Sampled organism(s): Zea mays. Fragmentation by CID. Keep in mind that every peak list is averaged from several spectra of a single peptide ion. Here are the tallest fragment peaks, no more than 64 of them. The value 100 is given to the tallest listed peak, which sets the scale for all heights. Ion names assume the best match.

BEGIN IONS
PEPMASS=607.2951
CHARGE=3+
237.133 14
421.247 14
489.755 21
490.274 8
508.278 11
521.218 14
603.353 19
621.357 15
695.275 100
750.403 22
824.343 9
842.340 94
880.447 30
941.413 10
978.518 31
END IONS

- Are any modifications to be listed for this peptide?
  None.

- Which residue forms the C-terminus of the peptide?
  It is lysine (K).

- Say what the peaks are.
  695.275,y(7)
842.340,y(8)
978.518,b(9)
750.403,b(7)
489.755,b(9)^2
603.353,b(6)-18
621.357,b(6)
421.247,b(4)
521.218,y(5)
237.133,b(2)
508.278,b(5)
941.413,y(9)
824.343,y(8)-18
490.274,b(5)-18

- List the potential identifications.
  VHIASLEEVFSSGSDDK
Confidence: secure

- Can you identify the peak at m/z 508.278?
  What appears at m/z 508.278 is b(5), namely the first 5 residues (VHIAS), charge 1+.

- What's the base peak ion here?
  Assignment for m/z 695.275: y(7), i.e. the last 7 residues (SSGSDDK), charge 1+.

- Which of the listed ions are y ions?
  y5, y7, y8 and y9.